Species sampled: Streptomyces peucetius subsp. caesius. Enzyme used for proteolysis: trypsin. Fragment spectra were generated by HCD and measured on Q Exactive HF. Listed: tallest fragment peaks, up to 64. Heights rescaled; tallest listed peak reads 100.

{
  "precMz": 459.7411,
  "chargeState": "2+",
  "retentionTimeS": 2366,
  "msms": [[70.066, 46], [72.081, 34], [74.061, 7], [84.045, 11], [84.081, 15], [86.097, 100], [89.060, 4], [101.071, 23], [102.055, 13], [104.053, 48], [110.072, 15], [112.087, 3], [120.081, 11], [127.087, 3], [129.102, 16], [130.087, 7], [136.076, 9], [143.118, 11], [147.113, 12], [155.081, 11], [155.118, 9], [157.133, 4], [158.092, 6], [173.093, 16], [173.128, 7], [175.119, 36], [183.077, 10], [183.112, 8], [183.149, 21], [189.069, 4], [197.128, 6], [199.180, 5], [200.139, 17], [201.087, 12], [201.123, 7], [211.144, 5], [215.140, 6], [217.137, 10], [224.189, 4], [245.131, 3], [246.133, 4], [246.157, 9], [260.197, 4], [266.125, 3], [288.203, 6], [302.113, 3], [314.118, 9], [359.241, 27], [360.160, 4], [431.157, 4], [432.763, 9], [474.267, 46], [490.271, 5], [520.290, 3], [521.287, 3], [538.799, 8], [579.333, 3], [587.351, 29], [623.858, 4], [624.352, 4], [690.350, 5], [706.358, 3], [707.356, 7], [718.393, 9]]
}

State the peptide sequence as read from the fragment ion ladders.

Precursor m/z = 459.7411, charge = 2+, neutral mass = 917.468 Da.

The y series is read from the C-terminus and starts from water plus a proton (19.018):
y1 175.119: +156.101 = R
y2 246.157: +71.038 = A
y3 359.241: +113.084 = L/I
y4 474.267: +115.026 = D
y5 587.351: +113.084 = L/I
y6 718.393: +131.042 = M
The gap from the last y ion to the whole peptide (MH+) is 200.08, which corresponds to possibly A + E

The steps fix [200.08]MLDLAR, where a mass stands for residues that they leave open. I and L are not distinguished.

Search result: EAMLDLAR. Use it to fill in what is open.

EA accounts for the 200.08 gap (calc. 200.080).
Total: 917.464 Da calculated, 917.468 Da from the precursor.

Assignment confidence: 99%
Fragment annotation:
175.119: y_1
246.157: y_2
359.241: y_3
474.267: y_4
587.351: y_5
718.393: y_6
201.087: b_2
158.092: y_1-NH3
183.077: b_2-H2O
314.118: b_3-H2O
102.055: a_1
173.093: a_2
217.137: ML-CO internal
245.131: ML internal
360.160: MLD internal
84.045: immonium E-H2O
86.097: immonium L/I
104.053: immonium M
112.087: immonium R-NH3